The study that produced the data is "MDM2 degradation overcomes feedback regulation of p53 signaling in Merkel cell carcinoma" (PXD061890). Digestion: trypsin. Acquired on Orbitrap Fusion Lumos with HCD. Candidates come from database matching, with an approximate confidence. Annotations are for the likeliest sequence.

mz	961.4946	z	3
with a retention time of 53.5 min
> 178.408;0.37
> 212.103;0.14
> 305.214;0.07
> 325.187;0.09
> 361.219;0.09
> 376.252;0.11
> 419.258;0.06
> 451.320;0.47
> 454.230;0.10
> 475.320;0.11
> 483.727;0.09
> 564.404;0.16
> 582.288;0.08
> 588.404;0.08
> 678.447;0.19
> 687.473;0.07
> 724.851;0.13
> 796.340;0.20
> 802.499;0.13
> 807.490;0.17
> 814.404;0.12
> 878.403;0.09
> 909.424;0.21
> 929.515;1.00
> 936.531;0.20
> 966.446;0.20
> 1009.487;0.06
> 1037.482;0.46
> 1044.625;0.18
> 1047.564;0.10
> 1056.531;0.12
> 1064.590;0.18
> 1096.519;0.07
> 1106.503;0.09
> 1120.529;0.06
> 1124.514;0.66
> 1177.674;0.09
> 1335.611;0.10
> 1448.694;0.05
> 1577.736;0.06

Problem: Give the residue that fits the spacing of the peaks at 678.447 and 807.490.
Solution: The match is glutamate (E): gap 129.043, residue mass 129.043.

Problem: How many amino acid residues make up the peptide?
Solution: 20 amino acid residues.

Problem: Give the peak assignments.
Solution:
451.320 → y1
564.404 → y2
678.447 → y3
807.490 → y4
936.531 → y5
1064.590 → y6
1177.674 → y7
419.258 → b1
796.340 → b4
909.424 → b5
966.446 → b6
1037.482 → b7
1124.514 → b8
1335.611 → b10
1448.694 → b11
1577.736 → b12
1047.564 → y6-NH3
1106.503 → b8-H2O
1009.487 → a7
1096.519 → a8
212.103 → int. PN
325.187 → int. PNL
454.230 → int. PNLE
582.288 → int. PNLEQ
305.214 → cleaved tag

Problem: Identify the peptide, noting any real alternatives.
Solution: (tmtpro)-NC(cam)GC(cam)LGASPNLEQLQEENLK(tmtpro) (very strong)
Probably co-isolated: (tmtpro)-AVLVDLEPGTM(ox)DSVR (2+, m/z 961.52): y3 361.219, b2 475.320, b3 588.404, b4 687.473, b5 802.499, y8 878.403, b7 1044.625, y10 1120.529